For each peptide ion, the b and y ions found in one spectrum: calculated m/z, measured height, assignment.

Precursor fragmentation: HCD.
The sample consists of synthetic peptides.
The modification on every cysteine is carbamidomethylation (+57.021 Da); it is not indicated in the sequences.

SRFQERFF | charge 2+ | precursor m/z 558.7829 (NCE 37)
166.086	34	y1
244.140	25	b2
313.155	20	y2
391.209	18	b3
402.709	52	b6++
469.256	27	y3
515.267	5	y7++
519.267	39	b4
598.298	23	y4
648.310	43	b5
726.357	75	y5
873.425	100	y6

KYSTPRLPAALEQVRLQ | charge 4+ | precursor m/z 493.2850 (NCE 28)
147.076	7	y1
258.169	1	y4++
260.160	3	y2
292.166	1	b2
322.198	3	y5++
386.719	1	y6++
400.236	1	b11+++
416.262	16	y3
443.261	2	y7++
507.790	14	b9++
515.330	27	y4
543.309	100	b10++
570.993	6	b15+++
599.851	53	b11++
608.688	4	b16+++
643.389	35	y5
664.372	18	b12++
728.401	7	b13++
772.431	14	y6
885.515	1	y7
1085.610	2	b10

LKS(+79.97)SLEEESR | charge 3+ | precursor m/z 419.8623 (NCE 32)
175.119	57	y1
242.186	9	b2
262.151	97	y2
391.194	72	y3
409.185	2	b3
496.217	2	b4
520.236	100	y4
572.748	2	y9++
609.301	5	b5
649.279	48	y5
762.363	2	y6
849.395	4	y7

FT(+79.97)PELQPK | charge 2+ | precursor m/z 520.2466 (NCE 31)
147.113	4	y1
244.166	41	y2
329.090	25	b2
356.205	45	y6++
372.224	6	y3
485.308	20	y4
555.185	1	b4
614.351	30	y5
711.404	100	y6

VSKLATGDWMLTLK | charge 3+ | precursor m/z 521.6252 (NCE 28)
147.113	19	y1
187.108	14	b2
237.668	2	y4++
260.197	18	y2
300.689	3	b6++
303.188	7	y5++
315.203	5	b3
361.245	36	y3
386.714	10	b8++
396.228	18	y6++
428.287	8	b4
453.741	3	y7++
474.329	85	y4
479.753	9	b9++
499.324	11	b5
532.776	3	y9++
545.273	2	b10++
600.372	8	b6
605.369	100	y5
624.836	1	y11++
657.393	5	b7
688.884	28	y12++
732.400	90	y13++
772.420	47	b8
791.448	41	y6
906.475	11	y7
958.499	14	b9
963.497	18	y8
1064.544	9	y9
1089.540	3	b10
1135.582	10	y10
1248.666	9	y11

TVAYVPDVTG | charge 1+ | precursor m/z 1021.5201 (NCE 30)
177.087	6	y2
201.123	34	b2
272.160	79	b3
276.155	10	y3
391.182	3	y4
435.224	63	b4
488.235	100	y5
534.292	10	b5
587.304	10	y6
746.372	4	b7

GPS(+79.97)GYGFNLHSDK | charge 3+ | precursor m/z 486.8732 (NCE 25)
147.113	25	y1
155.081	58	b2
243.619	11	y4++
262.140	3	y2
300.161	11	y5++
322.080	33	b3
349.172	42	y3
357.182	11	y6++
430.717	17	y7++
459.227	100	y8++
486.231	58	y4
540.759	53	y9++
542.165	6	b5
555.724	3	b10++
569.270	97	y10++
599.186	6	b6
599.315	22	y5
652.769	31	y11++
656.753	6	b12++
713.358	39	y6
746.255	6	b7
860.426	8	y7
917.448	39	y8

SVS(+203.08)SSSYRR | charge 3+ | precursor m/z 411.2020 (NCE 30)
175.119	92	y1
187.108	100	b2
378.193	12	y6++
755.379	9	y6

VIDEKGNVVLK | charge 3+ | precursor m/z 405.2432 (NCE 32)
147.113	94	y1
213.160	14	b2
260.197	68	y2
359.265	19	y3
379.250	33	y7++
443.771	15	y8++
458.334	9	y4
501.285	49	y9++
557.827	16	y10++
572.377	7	y5
629.398	100	y6
756.389	30	b7
757.493	29	y7
855.457	18	b8
886.536	11	y8
1001.563	15	y9